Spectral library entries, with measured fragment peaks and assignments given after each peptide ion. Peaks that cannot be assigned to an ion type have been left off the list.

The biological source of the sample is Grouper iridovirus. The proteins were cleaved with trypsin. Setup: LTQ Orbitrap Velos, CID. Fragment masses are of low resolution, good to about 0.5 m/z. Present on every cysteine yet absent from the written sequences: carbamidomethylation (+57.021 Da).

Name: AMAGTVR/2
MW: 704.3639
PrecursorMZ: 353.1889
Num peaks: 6
175.08 9 y1 or a2
203.09 8 b2
317.73 3 y6^2
344.28 100 precursor-H2O^2
503.37 27 y5
504.29 3 y5+i
Confidence: 95%